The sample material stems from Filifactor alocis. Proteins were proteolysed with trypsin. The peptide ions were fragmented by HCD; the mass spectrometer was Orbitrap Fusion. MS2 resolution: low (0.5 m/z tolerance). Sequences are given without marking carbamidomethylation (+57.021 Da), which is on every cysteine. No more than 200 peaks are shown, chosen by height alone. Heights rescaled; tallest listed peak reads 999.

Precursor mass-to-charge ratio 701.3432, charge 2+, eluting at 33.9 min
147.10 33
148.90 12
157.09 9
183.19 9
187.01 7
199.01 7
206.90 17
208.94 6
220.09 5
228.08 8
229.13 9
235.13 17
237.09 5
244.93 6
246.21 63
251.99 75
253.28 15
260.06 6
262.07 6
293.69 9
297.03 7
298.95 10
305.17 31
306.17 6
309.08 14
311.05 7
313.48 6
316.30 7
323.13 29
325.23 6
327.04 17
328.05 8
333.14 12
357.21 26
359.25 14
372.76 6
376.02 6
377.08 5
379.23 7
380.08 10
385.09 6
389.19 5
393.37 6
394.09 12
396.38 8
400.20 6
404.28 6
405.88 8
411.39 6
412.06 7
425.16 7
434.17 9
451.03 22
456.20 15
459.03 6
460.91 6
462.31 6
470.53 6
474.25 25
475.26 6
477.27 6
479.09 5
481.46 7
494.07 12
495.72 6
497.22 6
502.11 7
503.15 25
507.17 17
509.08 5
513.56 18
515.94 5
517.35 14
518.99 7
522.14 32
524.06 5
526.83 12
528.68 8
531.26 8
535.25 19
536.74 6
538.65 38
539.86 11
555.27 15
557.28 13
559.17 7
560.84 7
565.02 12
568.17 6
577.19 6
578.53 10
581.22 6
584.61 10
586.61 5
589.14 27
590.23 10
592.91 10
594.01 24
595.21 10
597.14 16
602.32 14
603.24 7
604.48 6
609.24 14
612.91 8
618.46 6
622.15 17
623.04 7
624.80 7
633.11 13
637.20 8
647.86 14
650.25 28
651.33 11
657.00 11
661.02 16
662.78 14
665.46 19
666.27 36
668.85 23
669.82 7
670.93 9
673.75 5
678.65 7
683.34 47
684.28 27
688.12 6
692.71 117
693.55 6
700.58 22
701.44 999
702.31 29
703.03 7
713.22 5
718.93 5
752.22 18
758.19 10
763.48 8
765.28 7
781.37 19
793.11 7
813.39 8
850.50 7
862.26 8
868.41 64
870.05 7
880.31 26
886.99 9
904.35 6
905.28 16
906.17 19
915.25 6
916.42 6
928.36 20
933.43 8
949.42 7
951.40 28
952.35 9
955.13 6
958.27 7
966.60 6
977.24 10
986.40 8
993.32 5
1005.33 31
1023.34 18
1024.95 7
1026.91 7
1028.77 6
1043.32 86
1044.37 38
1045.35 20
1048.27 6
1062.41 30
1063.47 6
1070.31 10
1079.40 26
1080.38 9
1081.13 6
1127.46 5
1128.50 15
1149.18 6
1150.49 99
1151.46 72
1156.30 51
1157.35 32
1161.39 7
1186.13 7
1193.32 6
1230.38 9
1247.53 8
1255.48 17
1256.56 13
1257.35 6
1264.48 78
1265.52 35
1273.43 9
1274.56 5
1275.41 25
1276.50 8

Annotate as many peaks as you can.
147.10 -> y1 | 246.21 -> y2 | 359.25 -> y3 | 474.25 -> y4 | 589.14 -> y5 | 752.22 -> y6 | 880.31 -> y7 | 951.40 -> y8 | 1079.40 -> y9 | 1150.49 -> y10 | 1264.48 -> y11 | 251.99 -> b2 | 323.13 -> b3 | 451.03 -> b4 | 522.14 -> b5 | 650.25 -> b6 | 928.36 -> b8 | 1043.32 -> b9 | 1156.30 -> b10 | 1255.48 -> b11 | 228.08 -> y2-18 | 456.20 -> y4-18 | 933.43 -> y8-18 | 1062.41 -> y9-17 | 1247.53 -> y11-17 | 434.17 -> b4-17 | 494.07 -> a5 | 692.71 -> precursor-18(2+) | 475.26 -> y4 iso1 | 590.23 -> y5 iso1 | 651.33 -> b6 iso1 | 952.35 -> y8 iso1 | 1044.37 -> b9 iso1 | 1063.47 -> y9-17 iso1 | 1080.38 -> y9 iso1 | 1151.46 -> y10 iso1 | 1157.35 -> b10 iso1 | 1256.56 -> b11 iso1 | 1265.52 -> y11 iso1

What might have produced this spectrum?
HNAQAQYDDIVK
Certainty: very strong
Runners-up: none

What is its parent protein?
ATP synthase subunit b (atpF, D6GTQ6), residues 90 to 101.

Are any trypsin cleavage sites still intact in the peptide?
No missed sites.

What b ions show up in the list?
b2, b3, b4, b5, b6, b8, b9, b10 and b11.